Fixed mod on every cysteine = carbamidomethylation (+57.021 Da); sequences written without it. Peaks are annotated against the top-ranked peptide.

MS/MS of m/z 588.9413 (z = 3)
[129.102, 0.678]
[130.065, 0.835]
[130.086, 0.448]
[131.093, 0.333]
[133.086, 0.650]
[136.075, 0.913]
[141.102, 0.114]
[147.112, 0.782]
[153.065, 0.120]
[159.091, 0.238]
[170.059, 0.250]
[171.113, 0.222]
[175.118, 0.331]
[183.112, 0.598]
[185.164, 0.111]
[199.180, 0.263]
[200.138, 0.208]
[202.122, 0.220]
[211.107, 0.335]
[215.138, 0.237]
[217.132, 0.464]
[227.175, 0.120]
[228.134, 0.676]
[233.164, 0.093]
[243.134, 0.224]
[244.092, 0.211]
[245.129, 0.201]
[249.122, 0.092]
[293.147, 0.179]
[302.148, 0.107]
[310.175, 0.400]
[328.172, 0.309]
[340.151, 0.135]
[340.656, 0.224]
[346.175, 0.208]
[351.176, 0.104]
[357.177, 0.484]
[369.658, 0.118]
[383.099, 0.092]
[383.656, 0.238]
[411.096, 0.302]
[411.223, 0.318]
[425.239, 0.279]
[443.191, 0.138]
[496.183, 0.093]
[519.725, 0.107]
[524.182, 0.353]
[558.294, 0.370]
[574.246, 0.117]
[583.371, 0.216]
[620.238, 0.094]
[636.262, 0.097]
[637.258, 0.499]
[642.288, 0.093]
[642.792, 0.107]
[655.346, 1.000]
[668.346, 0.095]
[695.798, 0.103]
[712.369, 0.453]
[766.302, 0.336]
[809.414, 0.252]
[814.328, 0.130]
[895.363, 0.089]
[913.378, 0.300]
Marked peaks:
* 129.10 = y(1)-H2O+
* 130.09 = y(1)-NH3+
* 136.08 = immonium Y
* 147.11 = y(1)+
* 200.14 = a(2)+
* 211.11 = b(2)-NH3+
* 228.13 = b(2)+
* 293.15 = y(2)-NH3+
* 310.18 = y(2)+
* 328.17 = y(5)++
* 346.18 = internal-FPT
* 411.22 = y(3)+
* 558.29 = y(4)+
* 636.26 = b(5)+
* 655.35 = y(5)+
Peptide call: LNELLEFPTPFTYK and an iron(III) ion in place of three protons (+52.911 Da), position not fixed by the fragments
Certainty: fairly high
Other candidates: none

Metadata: The sample was digested using trypsin. The experiment used HCD for fragmentation.